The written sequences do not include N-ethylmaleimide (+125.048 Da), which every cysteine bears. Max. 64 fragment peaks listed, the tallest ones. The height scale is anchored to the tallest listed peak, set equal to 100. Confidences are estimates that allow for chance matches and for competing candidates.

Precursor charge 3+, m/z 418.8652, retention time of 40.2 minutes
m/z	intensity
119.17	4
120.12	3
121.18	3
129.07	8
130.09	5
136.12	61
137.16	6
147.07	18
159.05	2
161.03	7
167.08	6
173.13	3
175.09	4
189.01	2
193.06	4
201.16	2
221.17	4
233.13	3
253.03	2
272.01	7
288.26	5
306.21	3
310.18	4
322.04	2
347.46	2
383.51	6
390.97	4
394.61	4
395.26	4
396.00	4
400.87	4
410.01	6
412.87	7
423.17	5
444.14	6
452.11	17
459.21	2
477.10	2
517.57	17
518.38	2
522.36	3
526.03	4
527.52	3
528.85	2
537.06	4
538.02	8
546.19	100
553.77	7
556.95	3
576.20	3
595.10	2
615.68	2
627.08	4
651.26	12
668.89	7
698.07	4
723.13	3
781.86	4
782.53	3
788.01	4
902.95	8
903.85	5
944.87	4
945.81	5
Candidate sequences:
1. YGMDHLDLYK (almost certain)
Mods: none
Chemical formula: C57H83N13O17S
Intensity explained: 52%
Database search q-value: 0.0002
Observed mass: 1253.574 Da
Stretches of unproven order: D4-H5, L6-D7
Assignments: 147.07 -> y1, 310.18 -> y2, 423.17 -> y3, 651.26 -> y5, 452.11 -> y7^2, 517.57 -> y8^2, 546.19 -> y9^2, 221.17 -> b2, 193.06 -> a2, 136.12 -> Imm-Y

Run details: The proteins had been digested by trypsin. Fragment spectra were generated by HCD and measured on Orbitrap Fusion Lumos. Low-resolution MS/MS; allow 0.5 m/z on fragment masses.